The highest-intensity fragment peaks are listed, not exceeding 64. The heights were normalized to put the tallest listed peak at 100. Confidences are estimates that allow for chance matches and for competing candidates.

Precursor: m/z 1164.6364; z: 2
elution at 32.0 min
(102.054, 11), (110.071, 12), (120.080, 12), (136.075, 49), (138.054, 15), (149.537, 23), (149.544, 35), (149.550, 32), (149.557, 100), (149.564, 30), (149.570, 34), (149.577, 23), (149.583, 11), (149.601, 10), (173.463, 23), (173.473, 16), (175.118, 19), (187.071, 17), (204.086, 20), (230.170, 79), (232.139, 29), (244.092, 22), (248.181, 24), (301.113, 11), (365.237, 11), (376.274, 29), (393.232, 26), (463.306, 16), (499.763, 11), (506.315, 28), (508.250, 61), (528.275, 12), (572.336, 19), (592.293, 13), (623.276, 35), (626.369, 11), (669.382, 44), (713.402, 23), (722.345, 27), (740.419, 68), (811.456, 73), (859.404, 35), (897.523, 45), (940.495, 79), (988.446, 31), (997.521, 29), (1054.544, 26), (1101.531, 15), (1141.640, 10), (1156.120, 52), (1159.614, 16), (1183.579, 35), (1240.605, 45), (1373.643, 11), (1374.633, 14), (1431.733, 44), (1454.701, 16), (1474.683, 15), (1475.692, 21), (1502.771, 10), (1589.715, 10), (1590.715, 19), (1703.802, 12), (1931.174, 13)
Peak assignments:
* 376.274 = y(1)
* 463.306 = y(2)
* 626.369 = y(3)
* 713.402 = y(4)
* 897.523 = y(6)
* 1159.614 = y(8)
* 572.336 = b(3)
* 1431.733 = b(10)
* 1502.771 = b(11)
* 1156.120 = precursor-NH3 2+
* 102.054 = immonium E
* 120.080 = immonium F
* 136.075 = immonium Y
* 230.170 = tag ion
Assignment: [+229.1629]-RADEINQIFDAISYSK[+229.1629] 0.99
Chemical formula: C98[13C]8H168N24[15N]2O32
Calculated monoisotopic mass: 2327.2527 Da
Mass error: +2.4 ppm
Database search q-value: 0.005
Organism: Chaetomium thermophilum
Measured neutral mass: 2327.258 Da
Order taken from the database: R1-D3, E4-I8, F9-D10

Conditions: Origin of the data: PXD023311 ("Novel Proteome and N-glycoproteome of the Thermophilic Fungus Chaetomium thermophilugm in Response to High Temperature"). The material is from Thermochaetoides thermophila. Experimental condition: strain: CGMCC 3.17990; material: mycelium; medium: CCM medium; time: 3 days growth; temperature: 30, 50 and 55 °C mixed in one TMT set; fraction: 11. Digestion: trypsin. Setup: Q Exactive Plus, HCD.